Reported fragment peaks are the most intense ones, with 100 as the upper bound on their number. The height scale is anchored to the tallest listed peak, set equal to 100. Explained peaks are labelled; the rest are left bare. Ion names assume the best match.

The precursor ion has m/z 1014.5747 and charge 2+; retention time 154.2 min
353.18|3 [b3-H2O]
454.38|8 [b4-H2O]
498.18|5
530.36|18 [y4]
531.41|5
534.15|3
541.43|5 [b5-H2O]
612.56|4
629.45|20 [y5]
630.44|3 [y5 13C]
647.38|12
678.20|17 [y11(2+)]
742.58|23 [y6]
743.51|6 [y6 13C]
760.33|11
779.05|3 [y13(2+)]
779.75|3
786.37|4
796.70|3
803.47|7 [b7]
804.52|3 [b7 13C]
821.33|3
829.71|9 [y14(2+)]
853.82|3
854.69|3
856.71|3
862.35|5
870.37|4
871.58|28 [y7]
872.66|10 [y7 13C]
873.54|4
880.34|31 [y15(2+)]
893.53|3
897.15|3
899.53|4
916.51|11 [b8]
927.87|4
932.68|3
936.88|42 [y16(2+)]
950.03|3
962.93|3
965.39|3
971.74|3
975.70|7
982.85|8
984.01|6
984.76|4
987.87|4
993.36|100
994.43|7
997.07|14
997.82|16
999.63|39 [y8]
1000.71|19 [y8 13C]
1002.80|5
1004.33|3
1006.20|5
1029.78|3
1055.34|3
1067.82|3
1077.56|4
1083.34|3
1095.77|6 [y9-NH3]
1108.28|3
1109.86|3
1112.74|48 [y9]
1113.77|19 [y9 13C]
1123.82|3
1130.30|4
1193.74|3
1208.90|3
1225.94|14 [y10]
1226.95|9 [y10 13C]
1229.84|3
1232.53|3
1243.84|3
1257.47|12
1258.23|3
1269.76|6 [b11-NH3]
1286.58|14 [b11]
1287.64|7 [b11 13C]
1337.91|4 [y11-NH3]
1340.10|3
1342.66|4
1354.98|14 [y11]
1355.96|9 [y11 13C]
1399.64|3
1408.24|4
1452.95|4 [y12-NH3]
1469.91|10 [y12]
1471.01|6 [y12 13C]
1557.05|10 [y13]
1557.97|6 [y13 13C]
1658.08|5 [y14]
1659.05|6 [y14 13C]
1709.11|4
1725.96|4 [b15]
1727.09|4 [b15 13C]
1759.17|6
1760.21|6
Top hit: (+43.01)-IITTSDEILQELVNLKR - likely, 80%
Observed mass: 2027.135 Da

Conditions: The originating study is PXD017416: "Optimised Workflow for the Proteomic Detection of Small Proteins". The material is from Bacillus subtilis subsp. subtilis str. 168. Experimental condition: strain: 168 trp+; material: cells; extract: Lys-C digest; method: LTQ Orbitrap Elite, CID. The spectra were recorded with CID fragmentation. Fragments were measured at unit resolution, so match them within 0.5 m/z.